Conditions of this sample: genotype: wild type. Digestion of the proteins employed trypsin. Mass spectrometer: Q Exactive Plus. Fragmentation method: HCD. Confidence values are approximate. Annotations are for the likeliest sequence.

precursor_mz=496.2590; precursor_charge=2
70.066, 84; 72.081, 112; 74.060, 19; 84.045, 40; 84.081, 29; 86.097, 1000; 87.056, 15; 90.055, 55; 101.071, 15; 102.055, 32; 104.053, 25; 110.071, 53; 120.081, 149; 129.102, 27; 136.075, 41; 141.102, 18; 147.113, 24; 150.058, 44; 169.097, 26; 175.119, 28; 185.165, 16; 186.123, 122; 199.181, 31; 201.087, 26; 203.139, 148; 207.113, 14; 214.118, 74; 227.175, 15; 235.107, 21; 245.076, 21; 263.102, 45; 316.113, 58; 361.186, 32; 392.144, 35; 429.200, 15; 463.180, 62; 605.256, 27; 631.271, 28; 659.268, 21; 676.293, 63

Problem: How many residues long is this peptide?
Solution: It contains 9 residues.

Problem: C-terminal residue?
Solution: Alanine (A)

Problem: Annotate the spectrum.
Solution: 90.055 -> y1 +A, 203.139 -> y2 +L, 214.118 -> b2 +NV, 361.186 -> b3 +F, 605.256 -> b5 +DE, 676.293 -> b6 +A, 659.268 -> b6-NH3, 87.056 -> a1, 186.123 -> a2, 199.181 -> int(IL-CO), 201.087 -> int(EA), 227.175 -> int(IL), 235.107 -> int(FD-CO), 245.076 -> int(DE), 263.102 -> int(FD), 316.113 -> int(DEA), 392.144 -> int(FDE), 429.200 -> int(DEAI), 463.180 -> int(FDEA), 72.081 -> imm. V, 84.045 -> imm. E-H2O, 86.097 -> imm. L/I, 102.055 -> imm. E, 120.081 -> imm. F

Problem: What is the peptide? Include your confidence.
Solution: {"NVFDEAILA": 0.99}

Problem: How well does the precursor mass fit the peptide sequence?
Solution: Compared with the calculated m/z (496.2584), the error amounts to +1.2 ppm.

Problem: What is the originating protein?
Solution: Cell division control protein 42 homolog (Cdc42, P60766), residues 167 to 175.

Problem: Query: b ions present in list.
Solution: b2, b3, b5 and b6.